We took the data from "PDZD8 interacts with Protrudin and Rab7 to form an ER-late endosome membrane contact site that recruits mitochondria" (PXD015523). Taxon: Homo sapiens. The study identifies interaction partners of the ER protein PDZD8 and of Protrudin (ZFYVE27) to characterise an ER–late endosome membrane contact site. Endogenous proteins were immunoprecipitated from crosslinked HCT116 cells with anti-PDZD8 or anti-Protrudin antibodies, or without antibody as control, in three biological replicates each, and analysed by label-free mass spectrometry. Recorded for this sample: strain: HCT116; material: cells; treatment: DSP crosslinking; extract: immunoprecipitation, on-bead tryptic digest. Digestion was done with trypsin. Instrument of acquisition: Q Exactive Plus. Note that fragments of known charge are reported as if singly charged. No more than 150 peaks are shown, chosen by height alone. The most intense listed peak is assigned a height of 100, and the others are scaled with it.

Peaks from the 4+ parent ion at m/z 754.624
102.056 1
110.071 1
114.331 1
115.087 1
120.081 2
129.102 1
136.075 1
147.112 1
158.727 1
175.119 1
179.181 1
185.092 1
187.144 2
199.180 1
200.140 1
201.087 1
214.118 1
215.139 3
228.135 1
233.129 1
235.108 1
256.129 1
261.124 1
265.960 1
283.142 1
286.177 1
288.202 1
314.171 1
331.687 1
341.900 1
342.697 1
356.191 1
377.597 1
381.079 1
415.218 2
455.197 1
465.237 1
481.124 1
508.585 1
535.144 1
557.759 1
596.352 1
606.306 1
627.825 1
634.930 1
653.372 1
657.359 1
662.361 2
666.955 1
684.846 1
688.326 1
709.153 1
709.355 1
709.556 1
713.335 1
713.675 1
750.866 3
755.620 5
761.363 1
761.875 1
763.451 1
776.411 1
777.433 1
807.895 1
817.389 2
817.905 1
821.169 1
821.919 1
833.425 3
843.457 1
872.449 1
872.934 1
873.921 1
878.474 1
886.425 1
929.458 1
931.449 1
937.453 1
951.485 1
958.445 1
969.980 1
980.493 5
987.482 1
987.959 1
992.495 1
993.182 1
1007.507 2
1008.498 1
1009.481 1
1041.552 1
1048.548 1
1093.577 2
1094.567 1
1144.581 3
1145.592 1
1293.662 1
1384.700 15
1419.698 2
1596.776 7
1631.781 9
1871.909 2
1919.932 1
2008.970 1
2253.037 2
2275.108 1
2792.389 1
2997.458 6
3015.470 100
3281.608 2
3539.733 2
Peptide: RREIENMILNDPDFQHEDLNFLTR
Chance of being right: 90%
Other contenders: none
Formula: C130H203N39O42S
Calculated monoisotopic mass: 3014.4669 Da
Share of listed intensity explained: 69%
Bonds covered: 10 of 23
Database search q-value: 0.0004
Protein's organism: Homo sapiens
Precursor neutral mass: 3014.467 Da
Assignments: 102.056 -> imm(E) | 110.071 -> imm(H) | 120.081 -> imm(F) | 175.119 -> y(1) | 342.697 -> b(5)++ | 465.237 -> b(7)++ | 713.335 -> b(17)+++ | 713.675 -> b(17)+++ iso1 | 763.451 -> y(6) | 878.474 -> y(7) | 929.458 -> b(7) | 987.482 -> y(16)++ | 1007.507 -> y(8) | 1144.581 -> y(9) | 1145.592 -> y(9) iso1 | 1384.700 -> b(11) | 1419.698 -> y(11) | 1596.776 -> b(13) | 1631.781 -> y(13) | 1871.909 -> b(15) | 2008.970 -> b(16) | 2253.037 -> b(18) | 3015.470 -> prec